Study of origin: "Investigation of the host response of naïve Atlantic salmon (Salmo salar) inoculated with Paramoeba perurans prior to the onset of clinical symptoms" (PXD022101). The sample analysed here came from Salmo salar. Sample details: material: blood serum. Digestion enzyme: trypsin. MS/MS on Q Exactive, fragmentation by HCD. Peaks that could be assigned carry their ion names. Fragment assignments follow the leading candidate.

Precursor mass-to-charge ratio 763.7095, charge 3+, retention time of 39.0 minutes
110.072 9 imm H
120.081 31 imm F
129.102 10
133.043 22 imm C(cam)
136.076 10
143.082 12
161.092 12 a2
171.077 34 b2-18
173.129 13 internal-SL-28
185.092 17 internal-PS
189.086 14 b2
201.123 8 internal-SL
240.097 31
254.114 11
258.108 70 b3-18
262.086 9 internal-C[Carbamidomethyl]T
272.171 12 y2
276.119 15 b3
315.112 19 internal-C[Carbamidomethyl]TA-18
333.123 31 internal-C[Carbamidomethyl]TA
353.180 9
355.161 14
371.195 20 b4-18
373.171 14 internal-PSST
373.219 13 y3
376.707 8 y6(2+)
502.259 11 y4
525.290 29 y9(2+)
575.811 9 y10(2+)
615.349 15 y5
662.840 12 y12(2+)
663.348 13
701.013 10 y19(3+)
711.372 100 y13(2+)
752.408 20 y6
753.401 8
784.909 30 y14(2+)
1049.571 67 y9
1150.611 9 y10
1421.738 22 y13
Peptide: STSLC[Carbamidomethyl]TAFPSSTPSIHLETPR, weak, 50%; else STSLC[Carbamidomethyl]TAFPSSTPSLHLETPR, weak, 50%
These differ only by I and L, which have the same mass.
Precursor neutral mass: 2288.107 Da